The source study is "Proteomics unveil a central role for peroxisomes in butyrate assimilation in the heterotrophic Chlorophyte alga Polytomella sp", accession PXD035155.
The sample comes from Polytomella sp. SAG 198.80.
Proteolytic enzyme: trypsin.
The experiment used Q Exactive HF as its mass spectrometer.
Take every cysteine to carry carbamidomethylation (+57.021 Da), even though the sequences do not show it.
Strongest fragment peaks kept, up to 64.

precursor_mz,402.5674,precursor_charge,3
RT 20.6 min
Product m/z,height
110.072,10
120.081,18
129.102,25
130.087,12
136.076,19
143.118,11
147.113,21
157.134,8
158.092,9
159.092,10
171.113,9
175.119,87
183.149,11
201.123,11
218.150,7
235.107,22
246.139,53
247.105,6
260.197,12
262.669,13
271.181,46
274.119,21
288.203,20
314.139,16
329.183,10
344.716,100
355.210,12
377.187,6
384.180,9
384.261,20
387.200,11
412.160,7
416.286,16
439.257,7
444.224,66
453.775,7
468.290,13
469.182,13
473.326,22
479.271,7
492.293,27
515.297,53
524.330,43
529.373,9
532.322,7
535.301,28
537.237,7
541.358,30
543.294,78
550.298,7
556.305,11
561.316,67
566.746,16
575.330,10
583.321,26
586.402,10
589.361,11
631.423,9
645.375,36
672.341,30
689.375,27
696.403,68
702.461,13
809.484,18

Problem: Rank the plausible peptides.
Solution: VAEPIIDLHAK
Confidence: almost certain

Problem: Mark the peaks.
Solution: 147.113 y1, 218.150 y2, 355.210 y3, 468.290 y4, 583.321 y5, 696.403 y6, 809.484 y7, 453.775 y8++, 171.113 b2, 129.102 y1-H2O, 130.087 y1-NH3, 201.123 y2-NH3, 143.118 a2, 110.072 H immonium

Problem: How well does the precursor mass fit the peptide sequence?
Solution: Theoretical m/z = 402.5678, thus error = -1.0 ppm.

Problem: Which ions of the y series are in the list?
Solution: y1, y2, y3, y4, y5, y6, y7 and y8.